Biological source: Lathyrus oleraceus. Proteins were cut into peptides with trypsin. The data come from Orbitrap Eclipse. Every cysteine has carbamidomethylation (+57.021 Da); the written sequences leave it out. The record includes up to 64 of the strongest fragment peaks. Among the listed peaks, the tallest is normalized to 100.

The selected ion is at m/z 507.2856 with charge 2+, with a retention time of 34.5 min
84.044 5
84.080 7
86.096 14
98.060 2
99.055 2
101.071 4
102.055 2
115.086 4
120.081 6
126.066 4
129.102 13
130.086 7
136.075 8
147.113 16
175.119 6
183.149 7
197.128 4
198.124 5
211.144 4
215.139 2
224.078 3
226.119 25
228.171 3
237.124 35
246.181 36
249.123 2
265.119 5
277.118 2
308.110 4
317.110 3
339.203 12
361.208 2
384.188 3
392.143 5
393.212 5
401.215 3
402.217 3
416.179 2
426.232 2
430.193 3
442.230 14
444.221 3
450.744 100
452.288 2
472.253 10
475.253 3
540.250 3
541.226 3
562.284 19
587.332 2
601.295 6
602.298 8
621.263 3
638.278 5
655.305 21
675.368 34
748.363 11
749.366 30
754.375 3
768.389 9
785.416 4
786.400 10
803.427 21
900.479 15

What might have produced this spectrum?
IPQISNDVK
Estimated confidence: 0.99

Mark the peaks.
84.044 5 Imm-Q-NH3
84.080 7 Imm-K-NH3
86.096 14 Imm-L/I
98.060 2 ?
99.055 2 ?
101.071 4 Imm-Q
102.055 2 ?
115.086 4 ?
120.081 6 ?
126.066 4 ?
129.102 13 y1-H2O
130.086 7 y1-NH3
136.075 8 ?
147.113 16 y1
175.119 6 ?
183.149 7 a2
197.128 4 ?
198.124 5 internal-PQ-CO
211.144 4 b2
215.139 2 ?
224.078 3 ?
226.119 25 internal-PQ
228.171 3 y2-H2O
237.124 35 ?
246.181 36 y2
249.123 2 ?
265.119 5 ?
277.118 2 ?
308.110 4 ?
317.110 3 internal-SND
339.203 12 b3
361.208 2 y3
384.188 3 ?
392.143 5 ?
393.212 5 y7-H2O^2+
401.215 3 ?
402.217 3 y7^2+
416.179 2 internal-SNDV
426.232 2 internal-PQIS
430.193 3 internal-ISND
442.230 14 y8-NH3^2+
444.221 3 ?
450.744 100 y8^2+
452.288 2 b4
472.253 10 ?
475.253 3 y4
540.250 3 ?
541.226 3 ?
562.284 19 y5
587.332 2 ?
601.295 6 ?
602.298 8 ?
621.263 3 ?
638.278 5 ?
655.305 21 internal-PQISND
675.368 34 y6
748.363 11 ?
749.366 30 ?
754.375 3 ?
768.389 9 b7
785.416 4 y7-H2O
786.400 10 y7-NH3
803.427 21 y7
900.479 15 y8
Probably mixed in: TYFEAPER, charge 2, m/z 506.74; its peaks: y1 175.119, b2 265.119, y3 401.215, y4 472.253, b4 541.226, y5 601.295, y6 748.363